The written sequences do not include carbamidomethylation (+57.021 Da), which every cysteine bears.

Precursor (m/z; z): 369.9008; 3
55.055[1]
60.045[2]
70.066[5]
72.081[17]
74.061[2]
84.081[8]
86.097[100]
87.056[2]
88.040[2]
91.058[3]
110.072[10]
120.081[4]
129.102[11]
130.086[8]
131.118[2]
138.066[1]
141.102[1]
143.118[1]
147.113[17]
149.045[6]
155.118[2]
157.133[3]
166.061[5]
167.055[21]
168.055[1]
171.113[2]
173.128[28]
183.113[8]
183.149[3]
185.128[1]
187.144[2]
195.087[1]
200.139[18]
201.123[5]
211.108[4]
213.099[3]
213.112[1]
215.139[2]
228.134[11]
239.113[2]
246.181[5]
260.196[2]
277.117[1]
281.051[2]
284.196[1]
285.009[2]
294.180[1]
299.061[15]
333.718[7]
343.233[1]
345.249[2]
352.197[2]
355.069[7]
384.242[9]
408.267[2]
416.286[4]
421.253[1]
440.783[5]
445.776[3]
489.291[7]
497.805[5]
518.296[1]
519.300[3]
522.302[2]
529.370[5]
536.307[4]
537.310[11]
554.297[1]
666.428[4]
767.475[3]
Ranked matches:
- LNITHLAVVK | 99%
Mods: none; Calculated monoisotopic mass: 1106.6812 Da; Precursor error: -0.5 ppm; Protein's organism: Cryptococcus neoformans; Order not fixed by the main ion series: none
Matched peaks: 86.097 imm L/I, 173.128 y3++, 200.139 a2, 147.113 y1, 72.081 imm V, 129.102 y1-H2O, 228.134 b2, 110.072 imm H, 384.242 y7++, 130.086 y1-NH3, 84.081 imm K-NH3, 333.718 y6++, 489.291 y9-NH3++, 497.805 y9++, 529.370 y5, 440.783 y8++, 246.181 y2, 211.108 b2-NH3, 416.286 y4, 666.428 y6, 767.475 y7, 157.133 internal-LA-CO, 239.113 internal-TH, 352.197 internal-ITH, 187.144 internal-IT-CO, 87.056 imm N, 171.113 internal-AV, 345.249 y3, 215.139 internal-IT, 74.061 y1++, 143.118 internal-AV-CO, 421.253 internal-HLAV, 284.196 internal-LAV, 185.128 internal-LA

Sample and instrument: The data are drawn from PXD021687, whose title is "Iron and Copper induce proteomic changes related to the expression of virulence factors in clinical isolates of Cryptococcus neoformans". The sample originates from Cryptococcus neoformans VNI. The sample: strain: clinical isolate 2807 (VNI); material: cytoplasmic protein extract of yeast cells; medium: minimal medium. Digestion: trypsin. For these measurements the instrument was Q Exactive HF.